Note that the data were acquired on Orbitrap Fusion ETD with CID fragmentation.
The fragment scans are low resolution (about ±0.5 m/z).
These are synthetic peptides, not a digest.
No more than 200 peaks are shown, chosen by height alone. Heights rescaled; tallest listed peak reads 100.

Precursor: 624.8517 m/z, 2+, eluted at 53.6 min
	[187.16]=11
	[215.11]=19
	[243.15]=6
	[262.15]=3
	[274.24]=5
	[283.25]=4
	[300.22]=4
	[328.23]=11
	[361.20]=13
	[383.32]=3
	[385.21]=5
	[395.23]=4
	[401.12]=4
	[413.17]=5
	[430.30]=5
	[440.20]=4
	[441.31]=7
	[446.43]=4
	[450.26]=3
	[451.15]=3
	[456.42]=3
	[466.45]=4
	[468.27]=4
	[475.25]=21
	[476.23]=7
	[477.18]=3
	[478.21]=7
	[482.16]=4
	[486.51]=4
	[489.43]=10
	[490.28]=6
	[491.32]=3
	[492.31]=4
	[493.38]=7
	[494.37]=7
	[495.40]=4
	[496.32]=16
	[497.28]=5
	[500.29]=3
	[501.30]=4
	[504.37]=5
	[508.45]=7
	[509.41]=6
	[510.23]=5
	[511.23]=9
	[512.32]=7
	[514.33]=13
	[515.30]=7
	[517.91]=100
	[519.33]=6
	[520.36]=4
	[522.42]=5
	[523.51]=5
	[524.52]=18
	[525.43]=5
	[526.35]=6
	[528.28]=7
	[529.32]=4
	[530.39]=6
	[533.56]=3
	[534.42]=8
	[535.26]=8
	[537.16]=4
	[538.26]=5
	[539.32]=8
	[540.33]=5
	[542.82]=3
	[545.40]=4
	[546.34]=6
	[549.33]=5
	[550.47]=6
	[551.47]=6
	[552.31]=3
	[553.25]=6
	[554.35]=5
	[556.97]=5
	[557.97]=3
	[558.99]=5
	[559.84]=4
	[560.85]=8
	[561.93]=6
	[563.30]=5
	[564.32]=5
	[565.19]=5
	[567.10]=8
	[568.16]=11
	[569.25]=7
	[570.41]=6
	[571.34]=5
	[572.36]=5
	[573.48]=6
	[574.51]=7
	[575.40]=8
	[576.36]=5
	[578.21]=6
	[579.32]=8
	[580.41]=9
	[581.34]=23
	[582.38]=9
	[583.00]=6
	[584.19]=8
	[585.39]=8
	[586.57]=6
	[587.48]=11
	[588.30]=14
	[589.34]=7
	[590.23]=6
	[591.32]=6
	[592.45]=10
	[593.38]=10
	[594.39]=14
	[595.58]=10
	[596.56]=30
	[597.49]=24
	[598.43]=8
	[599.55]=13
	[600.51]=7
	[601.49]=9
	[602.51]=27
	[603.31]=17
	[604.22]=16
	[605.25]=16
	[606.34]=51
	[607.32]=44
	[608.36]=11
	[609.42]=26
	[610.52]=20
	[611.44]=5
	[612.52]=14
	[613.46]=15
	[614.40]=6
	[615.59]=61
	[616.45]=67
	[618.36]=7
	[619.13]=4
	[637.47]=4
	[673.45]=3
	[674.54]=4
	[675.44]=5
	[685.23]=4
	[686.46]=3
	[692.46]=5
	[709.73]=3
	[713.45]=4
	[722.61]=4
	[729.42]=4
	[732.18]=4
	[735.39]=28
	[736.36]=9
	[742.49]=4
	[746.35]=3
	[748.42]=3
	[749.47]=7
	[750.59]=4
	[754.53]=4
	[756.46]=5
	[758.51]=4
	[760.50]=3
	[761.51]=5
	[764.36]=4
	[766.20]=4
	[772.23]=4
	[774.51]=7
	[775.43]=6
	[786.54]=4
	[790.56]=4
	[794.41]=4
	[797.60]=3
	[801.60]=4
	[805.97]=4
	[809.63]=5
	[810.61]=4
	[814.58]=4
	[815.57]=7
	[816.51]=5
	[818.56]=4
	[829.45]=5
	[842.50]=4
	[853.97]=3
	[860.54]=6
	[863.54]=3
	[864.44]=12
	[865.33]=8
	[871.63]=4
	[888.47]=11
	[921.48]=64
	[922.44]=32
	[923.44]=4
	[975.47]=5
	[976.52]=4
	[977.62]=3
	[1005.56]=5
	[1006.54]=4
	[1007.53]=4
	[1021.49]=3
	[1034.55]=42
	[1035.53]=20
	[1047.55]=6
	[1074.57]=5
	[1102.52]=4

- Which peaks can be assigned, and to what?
  274.24 y2 +VR, 361.20 y3 +S, 475.25 y4 +N, 735.39 y6 +IF, 864.44 y7 +E, 921.48 y8 +G, 1034.55 y9 +I, 517.91 y9²⁺, 215.11 b2 +TL, 328.23 b3 +I, 385.21 b4 +G, 514.33 b5 +E, 774.51 b7 +IF, 888.47 b8 +N, 975.47 b9 +S, 1074.57 b10 +V, 605.25 y5-NH3, 496.32 b5-H2O, 609.42 b6-H2O, 756.46 b7-H2O, 187.16 a2, 300.22 a3, 615.59 p-H2O²⁺, 476.23 y4 iso1, 497.28 b5-H2O iso1, 736.36 y6 iso1, 865.33 y7 iso1, 922.44 y8 iso1, 976.52 b9 iso1, 1035.53 y9 iso1

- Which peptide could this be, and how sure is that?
  TLIGEIFNSVR - confident, 99%

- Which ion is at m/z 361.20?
  That's y3 at m/z 361.20, in other words the last 3 residues (SVR), charge 1+.

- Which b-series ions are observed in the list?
  b2, b3, b4, b5, b7, b8, b9 and b10.

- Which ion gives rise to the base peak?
  Ion: y9²⁺. m/z: 517.91. Corresponds to the last 9 residues (IGEIFNSVR), charge 2+.

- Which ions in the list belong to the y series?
  y2, y3, y4, y6, y7, y8 and y9.